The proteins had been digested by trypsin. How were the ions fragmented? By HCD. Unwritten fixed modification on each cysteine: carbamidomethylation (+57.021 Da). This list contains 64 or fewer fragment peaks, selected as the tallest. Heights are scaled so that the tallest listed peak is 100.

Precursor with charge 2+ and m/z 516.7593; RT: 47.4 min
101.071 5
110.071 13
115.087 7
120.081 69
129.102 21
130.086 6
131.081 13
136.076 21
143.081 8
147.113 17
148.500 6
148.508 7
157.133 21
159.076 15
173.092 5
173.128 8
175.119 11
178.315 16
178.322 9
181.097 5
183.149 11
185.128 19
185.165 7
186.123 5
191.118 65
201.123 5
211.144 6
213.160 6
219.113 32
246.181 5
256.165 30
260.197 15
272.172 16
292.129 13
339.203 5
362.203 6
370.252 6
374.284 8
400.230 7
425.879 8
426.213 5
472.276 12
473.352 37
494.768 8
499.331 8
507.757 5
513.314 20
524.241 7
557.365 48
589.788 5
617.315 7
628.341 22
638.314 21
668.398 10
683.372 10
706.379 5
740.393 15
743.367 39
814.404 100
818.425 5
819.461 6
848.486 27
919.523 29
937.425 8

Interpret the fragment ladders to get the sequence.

The precursor m/z of 516.7593 at charge 2+ translates to a neutral mass of 1031.504 Da.

Here is the y series, read from the C-terminus and starting from water plus a proton (19.018):
y1 175.119: +156.101 = R
y2 272.172: +97.053 = P
y3 400.230: +128.058 = Q
y4 513.314: +113.084 = L/I
y5 628.341: +115.027 = D
y6 743.367: +115.026 = D
y7 814.404: +71.037 = A
End of the y ladder to MH+: 218.11 = tentatively A + F, order unknown

What the steps support is [gap 218.11]ADDLQPR; they leave the rest open. L stands for leucine or isoleucine, which have the same mass.

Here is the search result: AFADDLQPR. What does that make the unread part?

218.11 Da is AF, whose residues add up to 218.106.
Peptide mass: 1031.504 Da (calculated).

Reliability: 0.99
Assignments: Q immonium 101.071, F immonium 120.081, y1 175.119, a2 191.118, b2 219.113, y2 272.172, internal LQP 339.203, y3 400.230, precursor-H2O++ 507.757, y4 513.314, y5 628.341, y6 743.367, y7 814.404